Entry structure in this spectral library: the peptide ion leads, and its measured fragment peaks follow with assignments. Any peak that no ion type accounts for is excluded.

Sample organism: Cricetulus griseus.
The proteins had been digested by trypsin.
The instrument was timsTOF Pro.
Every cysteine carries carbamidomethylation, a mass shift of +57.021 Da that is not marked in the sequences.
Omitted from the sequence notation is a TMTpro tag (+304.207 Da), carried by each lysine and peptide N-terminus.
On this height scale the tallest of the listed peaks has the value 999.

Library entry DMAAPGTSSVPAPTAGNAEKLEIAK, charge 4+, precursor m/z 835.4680
Mz 693.353 Int 999 [b_4]
Mz 2118.235 Int 978 [y_15]
Mz 1950.170 Int 615 [y_13]
Mz 622.319 Int 260 [b_3]
Mz 2021.190 Int 125 [y_14]
Mz 1104.521 Int 117 [b_9-H2O]
Mz 522.358 Int 99 [y_2]
Mz 1681.025 Int 91 [y_10]
Mz 635.439 Int 90 [y_3]
Mz 2101.227 Int 82 [y_15-NH3]
Mz 1309.882 Int 75 [y_6]
Mz 876.526 Int 69 [y_11(2+)]
Mz 706.752 Int 69 [y_15(3+)]
Mz 665.358 Int 62 [a_4]
Mz 1623.981 Int 58 [y_9]
Mz 420.242 Int 55 [b_1]
Mz 847.424 Int 54 [b_6]
Mz 1017.496 Int 54 [b_8-H2O]
Mz 551.289 Int 51 [b_2]
Mz 966.561 Int 50 [y_13-H2O(2+)]
Mz 975.589 Int 48 [y_13(2+)]
Mz 1122.553 Int 44 [b_9]
Mz 764.477 Int 42 [y_4]
Mz 1933.117 Int 38 [y_13-NH3]
Mz 927.061 Int 36 [y_12(2+)]
Mz 930.466 Int 33 [b_7-H2O]
Est. probability: 0.99

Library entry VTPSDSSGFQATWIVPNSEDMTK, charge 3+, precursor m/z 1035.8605
Mz 1225.602 Int 999 [y_8]
Mz 1650.808 Int 655 [b_13-H2O]
Mz 120.082 Int 388 [immonium F]
Mz 1381.684 Int 377 [b_11]
Mz 1482.744 Int 373 [b_12]
Mz 159.093 Int 334 [immonium W]
Mz 1464.724 Int 320 [b_12-H2O]
Mz 1324.672 Int 198 [y_9]
Mz 1182.603 Int 194 [b_9]
Mz 1781.895 Int 194 [b_14]
Mz 1310.651 Int 99 [b_10]
Mz 1763.884 Int 74 [b_14-H2O]
Mz 683.395 Int 73 [y_3]
Mz 505.330 Int 64 [b_2]
Mz 1862.951 Int 64 [b_15-H2O]
Mz 798.437 Int 47 [y_4]
Mz 804.432 Int 40 [b_5]
Mz 1014.504 Int 36 [y_6]
Mz 604.790 Int 35 [y_8-NH3(2+)]
Mz 1292.644 Int 35 [b_10-H2O]
Mz 451.318 Int 34 [y_1]
Mz 552.363 Int 26 [y_2]
Mz 978.501 Int 21 [b_7]
Mz 1128.556 Int 18 [y_7]
Est. probability: 0.99